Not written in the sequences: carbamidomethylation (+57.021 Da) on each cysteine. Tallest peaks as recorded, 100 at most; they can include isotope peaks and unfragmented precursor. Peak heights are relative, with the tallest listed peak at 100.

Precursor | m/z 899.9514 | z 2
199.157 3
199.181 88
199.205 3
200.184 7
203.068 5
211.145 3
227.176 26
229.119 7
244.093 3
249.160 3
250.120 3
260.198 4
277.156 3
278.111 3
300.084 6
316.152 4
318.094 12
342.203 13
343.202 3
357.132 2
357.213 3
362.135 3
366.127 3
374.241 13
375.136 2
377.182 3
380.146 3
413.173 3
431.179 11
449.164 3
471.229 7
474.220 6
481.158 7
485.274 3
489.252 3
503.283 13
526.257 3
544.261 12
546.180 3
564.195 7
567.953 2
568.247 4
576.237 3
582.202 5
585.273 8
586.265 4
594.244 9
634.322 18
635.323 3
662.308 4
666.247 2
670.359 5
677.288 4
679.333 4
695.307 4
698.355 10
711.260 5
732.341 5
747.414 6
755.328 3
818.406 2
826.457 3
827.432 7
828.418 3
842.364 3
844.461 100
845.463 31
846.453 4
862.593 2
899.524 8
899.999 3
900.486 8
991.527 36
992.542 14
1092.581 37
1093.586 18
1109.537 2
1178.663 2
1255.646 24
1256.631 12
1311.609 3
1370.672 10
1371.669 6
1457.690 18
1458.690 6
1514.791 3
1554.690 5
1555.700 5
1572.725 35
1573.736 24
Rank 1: IIDSDYTFPLMENIK
Estimated confidence: secure, 99%
Other contenders: n/a
PTMs: none
Formula: C82H127N17O26S
Precursor error: +1.3 ppm
Explained intensity: 78%
Bonds covered: 12 of 14
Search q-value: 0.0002
Order taken from the database: I14-K15
Fragment assignments:
199.181 → a2
200.184 → a2 isotope
203.068 → internal DS
211.145 → internal PL
227.176 → b2
229.119 → internal ID
244.093 → internal EN
260.198 → y2
300.084 → internal DSD-18
316.152 → internal IDS
318.094 → internal DSD
342.203 → b3
357.213 → y3-17
362.135 → internal DYT-18
366.127 → internal SDY
374.241 → y3
375.136 → internal MEN
380.146 → internal DYT
431.179 → internal IDSD
471.229 → internal PLME
481.158 → internal DSDY
485.274 → y4-18
489.252 → internal FPLM
503.283 → y4
526.257 → b5-18
544.261 → b5
585.273 → internal PLMEN
634.322 → y5
635.323 → y5 isotope
698.355 → internal PLMENI
747.414 → y6
826.457 → y7-18
827.432 → y7-17
844.461 → y7
845.463 → y7 isotope
991.527 → y8
1092.581 → y9
1093.586 → y9 isotope
1255.646 → y10
1370.672 → y11
1371.669 → y11 isotope
1457.690 → y12
1458.690 → y12 isotope
1572.725 → y13
1573.736 → y13 isotope

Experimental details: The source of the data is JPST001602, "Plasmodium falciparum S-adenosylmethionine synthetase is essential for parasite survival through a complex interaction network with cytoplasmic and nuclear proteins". Sample conditions: organism: Plasmodium falciparum; strain: NF54; extract: streptavidin pull-down of biotinylated proteins; method: nanoLC-MS/MS Orbitrap Exploris 480 DDA positive mode. Protease used: trypsin. Method used for fragmentation: HCD.